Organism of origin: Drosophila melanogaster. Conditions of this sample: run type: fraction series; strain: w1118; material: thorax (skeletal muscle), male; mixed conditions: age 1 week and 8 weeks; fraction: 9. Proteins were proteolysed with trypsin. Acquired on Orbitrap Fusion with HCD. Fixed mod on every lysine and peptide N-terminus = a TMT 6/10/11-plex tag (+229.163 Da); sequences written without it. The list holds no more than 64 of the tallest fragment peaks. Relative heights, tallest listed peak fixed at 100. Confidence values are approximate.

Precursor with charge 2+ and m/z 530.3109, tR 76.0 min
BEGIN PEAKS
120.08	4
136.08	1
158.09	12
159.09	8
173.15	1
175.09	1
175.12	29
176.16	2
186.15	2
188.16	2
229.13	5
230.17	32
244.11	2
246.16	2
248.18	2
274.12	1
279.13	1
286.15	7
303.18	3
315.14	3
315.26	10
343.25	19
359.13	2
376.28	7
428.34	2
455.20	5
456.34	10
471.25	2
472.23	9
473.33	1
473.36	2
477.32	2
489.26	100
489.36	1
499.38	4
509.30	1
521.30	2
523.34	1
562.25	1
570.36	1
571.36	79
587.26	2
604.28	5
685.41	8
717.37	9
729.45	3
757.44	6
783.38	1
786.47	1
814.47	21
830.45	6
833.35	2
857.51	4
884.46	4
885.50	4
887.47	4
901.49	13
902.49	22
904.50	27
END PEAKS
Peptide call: LLDWGAR (0.99)
Chemical formula: C46[13C]4H79N12[15N]O12
Monoisotopic mass: 1058.6076 Da
Precursor mass error: -0.3 ppm
Share of listed intensity explained: 75%
Cleavages seen: 6 of 6
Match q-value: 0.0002
From protein: Anoctamin (subdued, A0A0B4JCY1)
Protein positions: 801-807
Organism: Drosophila melanogaster
Observed mass: 1058.607 Da
Annotated peaks:
- y1-NH3, 158.09
- W immonium, 159.09
- y1, 175.12
- y2-NH3, 229.13
- tag ion, 230.17
- internal WG, 244.11
- y2, 246.16
- y3-NH3, 286.15
- y3, 303.18
- internal WGA, 315.14
- a1, 315.26
- b1, 343.25
- internal DWG, 359.13
- a2, 428.34
- b2, 456.34
- y4-H2O, 471.25
- y4-NH3, 472.23
- y4, 489.26
- precursor-H2O++, 521.30
- b3, 571.36
- y5-NH3, 587.26
- y5, 604.28
- y6, 717.37
- a4, 729.45
- b4, 757.44
- a5, 786.47
- b5, 814.47
- a6, 857.51
- b6, 885.50